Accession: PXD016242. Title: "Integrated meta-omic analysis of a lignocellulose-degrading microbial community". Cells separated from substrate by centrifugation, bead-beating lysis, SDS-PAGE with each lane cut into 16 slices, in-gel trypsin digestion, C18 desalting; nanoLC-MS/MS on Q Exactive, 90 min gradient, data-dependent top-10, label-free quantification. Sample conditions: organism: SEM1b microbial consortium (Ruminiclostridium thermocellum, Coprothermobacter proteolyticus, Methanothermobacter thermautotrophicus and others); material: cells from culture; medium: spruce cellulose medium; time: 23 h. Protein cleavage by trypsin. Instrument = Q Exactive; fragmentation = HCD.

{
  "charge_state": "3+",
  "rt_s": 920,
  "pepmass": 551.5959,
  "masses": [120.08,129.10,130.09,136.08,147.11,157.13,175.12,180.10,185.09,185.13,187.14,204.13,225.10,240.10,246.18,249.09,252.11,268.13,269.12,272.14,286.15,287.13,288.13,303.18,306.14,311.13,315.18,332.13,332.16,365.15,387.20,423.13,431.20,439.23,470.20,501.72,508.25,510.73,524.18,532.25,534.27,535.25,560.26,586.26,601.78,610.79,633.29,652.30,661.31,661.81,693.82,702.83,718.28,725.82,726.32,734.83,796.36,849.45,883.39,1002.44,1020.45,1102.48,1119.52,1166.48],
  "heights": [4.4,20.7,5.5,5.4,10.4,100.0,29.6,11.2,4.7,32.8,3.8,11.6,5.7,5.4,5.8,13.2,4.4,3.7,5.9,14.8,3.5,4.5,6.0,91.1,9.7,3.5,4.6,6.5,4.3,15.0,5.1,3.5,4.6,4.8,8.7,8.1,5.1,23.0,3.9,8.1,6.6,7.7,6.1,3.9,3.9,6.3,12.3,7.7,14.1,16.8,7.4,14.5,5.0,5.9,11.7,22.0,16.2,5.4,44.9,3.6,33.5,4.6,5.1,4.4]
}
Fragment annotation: 157.13 a2 | 303.18 y2 | 883.39 y7 | 1020.45 y8 | 185.13 b2 | 175.12 y1 | 510.73 y8^2+ | 734.83 y12^2+ | 661.81 y11^2+ isotope | 796.36 y6 | 702.83 y12-CH4SO^2+ | 661.31 y11^2+ | 249.09 M[+15.9949]T internal | 633.29 y5 | 501.72 y8-H2O^2+ | 532.25 y4 | 652.30 y11-H2O^2+ | 610.79 y10^2+ | 560.26 y9^2+ | 725.82 y12-H2O^2+ | 225.10 HS internal | 136.08 imm. Y | 1119.52 y9 | 439.23 TTVH internal | 332.16 b3 | 601.78 y10-H2O^2+ | 1002.44 y8-H2O | 286.15 y2-NH3
Call: ALM[+15.9949]TTVHSYTNDQR
ID confidence: 99%
Also possible: none found
PTMs: oxidation on M3; Formula: C68H109N21O25S; Mass error: +2.1 ppm; Share of listed intensity explained: 68%; Cleavages seen: 11 of 13; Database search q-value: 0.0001; Observed mass: 1651.766 Da; Order taken from the database: A1-L2, N11-D12